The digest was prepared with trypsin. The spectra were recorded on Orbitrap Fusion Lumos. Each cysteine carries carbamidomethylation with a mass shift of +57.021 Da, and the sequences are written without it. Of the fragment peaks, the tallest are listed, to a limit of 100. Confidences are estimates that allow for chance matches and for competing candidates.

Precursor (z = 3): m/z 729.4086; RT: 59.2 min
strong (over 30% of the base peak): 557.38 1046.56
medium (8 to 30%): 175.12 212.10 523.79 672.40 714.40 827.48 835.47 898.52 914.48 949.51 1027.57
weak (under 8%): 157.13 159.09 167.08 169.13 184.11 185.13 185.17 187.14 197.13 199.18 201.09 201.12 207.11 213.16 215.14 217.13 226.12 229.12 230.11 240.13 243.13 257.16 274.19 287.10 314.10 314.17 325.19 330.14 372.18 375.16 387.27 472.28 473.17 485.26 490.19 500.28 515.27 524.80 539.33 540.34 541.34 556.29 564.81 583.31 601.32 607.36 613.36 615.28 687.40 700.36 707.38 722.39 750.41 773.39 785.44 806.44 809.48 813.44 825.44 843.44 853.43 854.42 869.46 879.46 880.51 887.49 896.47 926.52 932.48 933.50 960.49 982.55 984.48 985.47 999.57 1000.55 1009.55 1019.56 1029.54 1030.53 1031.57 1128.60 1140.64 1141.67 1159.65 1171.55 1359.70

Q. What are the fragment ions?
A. 175.12 y1 +R | 274.19 y2 +V | 387.27 y3 +I | 557.38 y5 +GL | 672.40 y6 +D | 835.47 y7 +Y | 949.51 y8 +N | 1046.56 y9 +P | 523.79 y9++ | 1159.65 y10 +I | 215.14 b2 +LT | 472.28 b4 +KE | 601.32 b5 +E | 714.40 b6 +L | 827.48 b7 +L | 898.52 b8 +A | 1027.57 b9 +E | 1140.64 b10 +I | 257.16 y2-NH3 | 932.48 y8-NH3 | 515.27 y9-NH3++ | 197.13 b2-H2O | 583.31 b5-H2O | 809.48 b7-H2O | 880.51 b8-H2O | 1009.55 b9-H2O | 187.14 a2 | 999.57 a9 | 157.13 int(LA-CO) | 184.11 int(PN-CO) | 185.13 int(LA) | 185.17 int(IV-CO) | 201.09 int(AE) | 212.10 int(PN) | 213.16 int(IV) | 243.13 int(EL) | 314.17 int(LAE) | 325.19 int(IPN) | 372.18 int(EEL) | 375.16 int(PNY) | 490.19 int(PNYD)

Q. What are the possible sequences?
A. {"LTKEELLAEIPNYDGLIVR": "99%"}

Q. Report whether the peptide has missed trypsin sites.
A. 1, located after K3.